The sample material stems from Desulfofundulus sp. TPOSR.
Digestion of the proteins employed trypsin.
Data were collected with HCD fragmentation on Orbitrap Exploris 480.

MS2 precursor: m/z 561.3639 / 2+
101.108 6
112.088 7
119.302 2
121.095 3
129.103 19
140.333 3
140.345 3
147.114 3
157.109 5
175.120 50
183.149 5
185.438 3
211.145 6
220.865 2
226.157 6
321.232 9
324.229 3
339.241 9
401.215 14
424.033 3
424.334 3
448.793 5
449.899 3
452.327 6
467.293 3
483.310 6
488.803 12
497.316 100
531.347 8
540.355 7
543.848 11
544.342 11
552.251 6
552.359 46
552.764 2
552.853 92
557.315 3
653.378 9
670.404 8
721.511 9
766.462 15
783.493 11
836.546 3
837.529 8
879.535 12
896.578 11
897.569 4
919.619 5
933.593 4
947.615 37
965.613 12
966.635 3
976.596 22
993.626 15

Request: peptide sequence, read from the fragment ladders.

For precursor m/z 561.3639 and charge 2+: neutral mass 1120.713 Da.

y ladder, starting at 19.018 for water plus a proton, read from the C-terminus:
y1 175.120: +156.102 = R
y3 401.215: +226.095 = a gap that fits E + P (order open)
y4 557.315: +156.100 = R
y5 670.404: +113.089 = L/I
y6 783.493: +113.089 = L/I
y7 896.578: +113.085 = L/I
y8 993.626: +97.048 = P
Whole peptide (MH+) minus the last y ion: 128.09 = K

From the N-terminus, the b series, with one proton (1.007) as its origin:
b2 226.157: +225.150 = a gap that fits K + P (order open)
b3 339.241: +113.084 = L/I
b4 452.327: +113.086 = L/I
b6 721.511: +269.184 = a gap that fits L/I + R (order open)
b8 947.615: +226.104 = a gap that fits E + P (order open)
How far from the last b ion to MH+ minus water? 156.09 = R

These singly charged ions give only part of the sequence: KPLLLR{226.104}R. Leu and Ile weigh the same, so both are written L.

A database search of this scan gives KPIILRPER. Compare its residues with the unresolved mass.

- PE: calculated 226.095, observed 226.104
Peptide mass: 1120.708 Da (calculated).

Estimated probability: 0.99
Assignments: a1 = 101.108; R-NH3 immonium = 112.088; y1-H2O = 157.109; y1 = 175.120; PI-CO internal = 183.149; PI internal = 211.145; b2 = 226.157; b3-H2O = 321.232; PII internal = 324.229; b3 = 339.241; y3 = 401.215; a4 = 424.334; y7²⁺ = 448.793; b4 = 452.327; y8-NH3²⁺ = 488.803; y8²⁺ = 497.316; prec-H2O²⁺ = 552.359; prec-NH3²⁺ = 552.853; y4 = 557.315; y5-NH3 = 653.378; y5 = 670.404; b6 = 721.511; y6-NH3 = 766.462; y6 = 783.493; y7-NH3 = 879.535; y7 = 896.578; a8 = 919.619; b8 = 947.615; y8-NH3 = 976.596; y8 = 993.626